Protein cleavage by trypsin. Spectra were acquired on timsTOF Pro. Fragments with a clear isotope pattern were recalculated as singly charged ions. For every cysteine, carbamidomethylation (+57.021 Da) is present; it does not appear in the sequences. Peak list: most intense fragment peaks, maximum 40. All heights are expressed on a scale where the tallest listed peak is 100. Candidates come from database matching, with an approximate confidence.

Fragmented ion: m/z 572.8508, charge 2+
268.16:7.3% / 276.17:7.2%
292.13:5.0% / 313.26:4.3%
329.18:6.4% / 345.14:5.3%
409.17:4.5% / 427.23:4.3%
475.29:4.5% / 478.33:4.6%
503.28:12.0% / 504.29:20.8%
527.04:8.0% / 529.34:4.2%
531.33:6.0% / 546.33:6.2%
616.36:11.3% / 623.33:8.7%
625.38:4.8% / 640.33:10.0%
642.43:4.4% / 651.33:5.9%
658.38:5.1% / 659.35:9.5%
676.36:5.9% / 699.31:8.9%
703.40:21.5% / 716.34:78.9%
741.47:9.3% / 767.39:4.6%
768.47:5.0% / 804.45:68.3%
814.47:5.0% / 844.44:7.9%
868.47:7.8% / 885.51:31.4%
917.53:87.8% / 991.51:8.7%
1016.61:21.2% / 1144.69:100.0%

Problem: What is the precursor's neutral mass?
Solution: In daltons, 1143.687, from (m/z − 1.00728) × 2.

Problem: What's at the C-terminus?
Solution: K, lysine.

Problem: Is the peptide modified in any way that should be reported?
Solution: Nope.

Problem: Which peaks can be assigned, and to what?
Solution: 503.28 [y5] | 616.36 [y6] | 703.40 [y7] | 804.45 [y8] | 917.53 [y9] | 1016.61 [y10] | 529.34 [b5] | 642.43 [b6] | 814.47 [b8] | 885.51 [b9] | 625.38 [b6-NH3] | 868.47 [b9-NH3] | 313.26 [a3] | 1144.69 [precursor]

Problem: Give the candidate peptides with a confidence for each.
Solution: KVLTSLGDAIK
Certainty: high, 99%

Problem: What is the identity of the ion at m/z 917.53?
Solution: m/z 917.53 is y9: the last 9 residues (LTSLGDAIK), charge 1+.